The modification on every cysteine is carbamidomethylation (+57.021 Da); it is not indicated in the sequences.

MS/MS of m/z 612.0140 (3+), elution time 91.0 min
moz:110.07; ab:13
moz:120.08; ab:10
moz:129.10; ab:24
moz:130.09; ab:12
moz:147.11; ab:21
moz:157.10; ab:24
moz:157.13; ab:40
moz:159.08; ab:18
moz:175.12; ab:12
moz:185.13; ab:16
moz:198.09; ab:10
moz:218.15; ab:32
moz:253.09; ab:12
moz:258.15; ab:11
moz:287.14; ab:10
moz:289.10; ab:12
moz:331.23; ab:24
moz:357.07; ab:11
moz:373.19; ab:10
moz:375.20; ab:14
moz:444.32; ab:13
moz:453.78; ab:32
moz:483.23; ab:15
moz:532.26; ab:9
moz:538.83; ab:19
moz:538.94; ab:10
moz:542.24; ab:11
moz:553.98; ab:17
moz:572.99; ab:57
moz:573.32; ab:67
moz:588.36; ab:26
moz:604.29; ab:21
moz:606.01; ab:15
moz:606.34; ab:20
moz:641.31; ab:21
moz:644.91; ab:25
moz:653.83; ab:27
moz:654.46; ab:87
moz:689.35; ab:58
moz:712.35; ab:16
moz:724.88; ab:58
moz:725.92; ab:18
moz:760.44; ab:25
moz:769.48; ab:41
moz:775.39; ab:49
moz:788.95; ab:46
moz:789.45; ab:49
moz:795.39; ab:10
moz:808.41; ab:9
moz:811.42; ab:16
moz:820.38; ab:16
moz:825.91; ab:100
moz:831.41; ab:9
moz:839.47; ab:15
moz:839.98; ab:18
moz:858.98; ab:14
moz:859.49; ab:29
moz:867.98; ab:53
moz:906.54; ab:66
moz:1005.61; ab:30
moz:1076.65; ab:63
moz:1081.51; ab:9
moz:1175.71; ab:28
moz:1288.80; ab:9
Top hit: VGTGACLVAVHDPILLAK
Match confidence: high
Share of listed intensity explained: 62%; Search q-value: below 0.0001; From protein: Conserved protein (Rv2161c, O06216); Protein positions: 78-95; Organism: Mycobacterium tuberculosis; Precursor neutral mass: 1833.020 Da; Residues the ladder does not order: A5-C6, P13-I14
Peak annotations: 147.11 -> y1 +K, 218.15 -> y2 +A, 331.23 -> y3 +L, 444.32 -> y4 +L, 654.46 -> y6 +PI, 769.48 -> y7 +D, 906.54 -> y8 +H, 453.78 -> y8++, 1005.61 -> y9 +V, 1076.65 -> y10 +A, 538.83 -> y10++, 1175.71 -> y11 +V, 588.36 -> y11++, 1288.80 -> y12 +L, 644.91 -> y12++, 760.44 -> y14++ +AC, 788.95 -> y15++ +G, 839.47 -> y16++ +T, 867.98 -> y17++ +G, 157.10 -> b2 +VG, 258.15 -> b3 +T, 130.09 -> y1-NH3, 858.98 -> y17-H2O++, 641.31 -> b7-H2O, 811.42 -> b9-H2O, 129.10 -> a2, 606.01 -> precursor-H2O+++, 606.34 -> precursor-NH3+++, 157.13 -> internal-LA-CO, 159.08 -> internal-GT, 185.13 -> internal-LA, 253.09 -> internal-HD, 287.14 -> internal-GTGA, 289.10 -> internal-GAC, 373.19 -> internal-CLV, 110.07 -> H immonium, 789.45 -> y15++ 13C, 839.98 -> y16++ 13C, 859.49 -> y17-H2O++ 13C

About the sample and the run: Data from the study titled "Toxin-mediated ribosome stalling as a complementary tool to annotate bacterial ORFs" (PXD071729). This one is from Mycobacterium tuberculosis H37Rv. The digesting enzyme was trypsin. Run on Orbitrap Eclipse.